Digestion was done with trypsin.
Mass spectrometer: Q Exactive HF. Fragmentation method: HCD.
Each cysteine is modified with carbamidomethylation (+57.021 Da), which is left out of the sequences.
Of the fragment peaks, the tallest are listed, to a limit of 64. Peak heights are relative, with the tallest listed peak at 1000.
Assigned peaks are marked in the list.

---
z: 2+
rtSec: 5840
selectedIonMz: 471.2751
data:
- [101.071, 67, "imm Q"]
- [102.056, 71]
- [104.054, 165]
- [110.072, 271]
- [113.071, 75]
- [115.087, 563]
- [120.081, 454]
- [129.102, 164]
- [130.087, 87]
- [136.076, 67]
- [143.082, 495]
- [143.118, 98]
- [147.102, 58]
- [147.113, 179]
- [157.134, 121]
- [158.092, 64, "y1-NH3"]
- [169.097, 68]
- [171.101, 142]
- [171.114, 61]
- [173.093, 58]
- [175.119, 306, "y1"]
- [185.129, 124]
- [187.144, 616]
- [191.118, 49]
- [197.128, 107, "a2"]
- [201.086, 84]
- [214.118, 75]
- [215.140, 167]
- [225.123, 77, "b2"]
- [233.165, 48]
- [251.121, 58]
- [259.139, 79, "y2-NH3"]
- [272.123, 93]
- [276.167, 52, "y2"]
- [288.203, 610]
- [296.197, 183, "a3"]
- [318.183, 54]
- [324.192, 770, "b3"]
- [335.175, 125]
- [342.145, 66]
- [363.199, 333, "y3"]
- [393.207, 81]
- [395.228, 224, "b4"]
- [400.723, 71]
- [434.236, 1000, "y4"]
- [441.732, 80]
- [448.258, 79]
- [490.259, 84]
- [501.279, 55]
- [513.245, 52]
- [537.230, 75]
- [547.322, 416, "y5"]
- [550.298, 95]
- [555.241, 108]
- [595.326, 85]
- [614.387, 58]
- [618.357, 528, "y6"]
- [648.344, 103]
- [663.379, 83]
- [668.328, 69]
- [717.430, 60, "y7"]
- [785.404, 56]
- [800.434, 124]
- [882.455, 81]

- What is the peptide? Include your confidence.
  (pyro)-QLVALASTR
Assignment confidence: firm, 99%

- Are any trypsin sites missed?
  Zero.

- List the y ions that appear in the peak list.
  y1, y2, y3, y4, y5, y6 and y7.

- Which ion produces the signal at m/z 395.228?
  m/z 395.228 is identified as b4, representing the first 4 residues (QLVA), charge 1+.